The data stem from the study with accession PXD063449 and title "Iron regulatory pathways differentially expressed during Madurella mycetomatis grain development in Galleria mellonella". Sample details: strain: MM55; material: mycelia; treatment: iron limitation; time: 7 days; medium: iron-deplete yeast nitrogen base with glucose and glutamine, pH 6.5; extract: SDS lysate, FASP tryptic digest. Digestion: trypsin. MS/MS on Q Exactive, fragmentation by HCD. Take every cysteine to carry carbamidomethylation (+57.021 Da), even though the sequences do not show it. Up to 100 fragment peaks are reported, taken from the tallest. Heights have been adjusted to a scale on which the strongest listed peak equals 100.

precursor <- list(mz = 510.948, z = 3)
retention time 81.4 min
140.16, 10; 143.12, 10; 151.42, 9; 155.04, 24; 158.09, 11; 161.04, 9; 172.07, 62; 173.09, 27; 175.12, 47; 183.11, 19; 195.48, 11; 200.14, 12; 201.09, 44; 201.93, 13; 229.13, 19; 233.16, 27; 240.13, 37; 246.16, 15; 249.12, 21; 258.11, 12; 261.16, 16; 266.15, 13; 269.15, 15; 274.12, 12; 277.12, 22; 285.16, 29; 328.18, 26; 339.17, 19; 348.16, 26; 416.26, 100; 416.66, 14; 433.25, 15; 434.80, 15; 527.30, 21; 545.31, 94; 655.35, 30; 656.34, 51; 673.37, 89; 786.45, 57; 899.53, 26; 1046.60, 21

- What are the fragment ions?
  175.12 y1 +R
246.16 y2 +A
416.26 y4 +GL
545.31 y5 +E
673.37 y6 +Q
786.45 y7 +L
899.53 y8 +L
1046.60 y9 +F
172.07 b2 +GN
285.16 b3 +I
158.09 y1-NH3
229.13 y2-NH3
527.30 y5-H2O
655.35 y6-H2O
656.34 y6-NH3
328.18 y6-H2O 2+
155.04 b2-NH3
339.17 b4-NH3
173.09 int. AE-CO
201.09 int. AE
233.16 int. FL-CO
249.12 int. EF-CO
258.11 int. QE
261.16 int. FL
277.12 int. EF
348.16 int. AEF

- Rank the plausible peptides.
  1. GNIAEFLLQEGLAR: near certain

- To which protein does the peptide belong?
  Probable endonuclease LCL3 (MMYC01_207654, A0A175VX81), residues 261 to 274.

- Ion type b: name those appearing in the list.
  b2 and b3.

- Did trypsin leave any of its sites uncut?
  Missed cleavages: none.